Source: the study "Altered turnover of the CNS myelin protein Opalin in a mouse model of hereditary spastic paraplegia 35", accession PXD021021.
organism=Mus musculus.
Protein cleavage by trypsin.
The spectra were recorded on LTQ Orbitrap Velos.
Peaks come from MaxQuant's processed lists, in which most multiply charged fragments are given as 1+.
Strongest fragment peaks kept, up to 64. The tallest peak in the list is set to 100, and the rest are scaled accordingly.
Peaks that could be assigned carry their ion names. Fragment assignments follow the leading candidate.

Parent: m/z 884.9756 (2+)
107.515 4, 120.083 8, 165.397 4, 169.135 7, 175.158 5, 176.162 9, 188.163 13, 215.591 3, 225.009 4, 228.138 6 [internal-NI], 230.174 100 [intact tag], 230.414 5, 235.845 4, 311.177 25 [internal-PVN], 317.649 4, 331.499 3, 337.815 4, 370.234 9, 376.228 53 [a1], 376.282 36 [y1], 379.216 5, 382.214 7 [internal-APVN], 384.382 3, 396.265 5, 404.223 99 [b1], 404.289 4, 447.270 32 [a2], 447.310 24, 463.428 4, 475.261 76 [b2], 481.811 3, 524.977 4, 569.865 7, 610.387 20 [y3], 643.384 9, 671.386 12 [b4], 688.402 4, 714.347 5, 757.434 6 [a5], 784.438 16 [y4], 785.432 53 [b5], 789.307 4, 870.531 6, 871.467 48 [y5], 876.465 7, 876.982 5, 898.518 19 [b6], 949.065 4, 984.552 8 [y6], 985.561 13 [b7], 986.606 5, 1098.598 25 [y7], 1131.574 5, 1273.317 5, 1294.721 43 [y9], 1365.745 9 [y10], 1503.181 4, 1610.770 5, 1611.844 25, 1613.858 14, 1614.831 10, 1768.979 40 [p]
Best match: [TMT6plex]-C[Propionamide]APVNISC[Propionamide]YAK[TMT6plex] (prob. 0.99)
Modifications: a TMT 6/10/11-plex tag on the N-terminus, propionamide on C1, propionamide on C8 and a TMT 6/10/11-plex tag on K11
Chemical formula: C72[13C]8H131N17[15N]2O21S2
Mass error: -2.9 ppm
Share of listed intensity explained: 74%
Backbone bonds with an ion: 8 of 10
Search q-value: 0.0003
Species: Mus musculus
Residues the ladder does not order: P3-V4, Y9-A10